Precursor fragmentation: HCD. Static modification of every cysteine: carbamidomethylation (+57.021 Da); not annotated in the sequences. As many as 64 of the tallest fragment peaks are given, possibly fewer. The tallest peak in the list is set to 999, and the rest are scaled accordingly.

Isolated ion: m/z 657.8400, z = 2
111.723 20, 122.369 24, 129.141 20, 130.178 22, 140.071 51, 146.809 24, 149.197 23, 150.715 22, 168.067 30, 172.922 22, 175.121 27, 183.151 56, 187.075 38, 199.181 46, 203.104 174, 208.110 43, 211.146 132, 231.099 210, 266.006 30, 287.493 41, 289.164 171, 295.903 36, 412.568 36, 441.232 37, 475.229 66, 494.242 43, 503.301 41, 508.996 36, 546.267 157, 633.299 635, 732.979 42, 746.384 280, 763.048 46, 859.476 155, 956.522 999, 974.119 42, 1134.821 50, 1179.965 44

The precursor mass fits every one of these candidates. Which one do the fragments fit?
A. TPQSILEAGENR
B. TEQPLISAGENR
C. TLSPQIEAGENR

(B)

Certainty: 0.99
Peak labels: 175.121 = y1, 289.164 = y2, 475.229 = y4, 546.267 = y5, 633.299 = y6, 746.384 = y7, 859.476 = y8, 956.522 = y9, 231.099 = b2, 203.104 = a2, 183.151 = int(PL-CO), 211.146 = int(PL)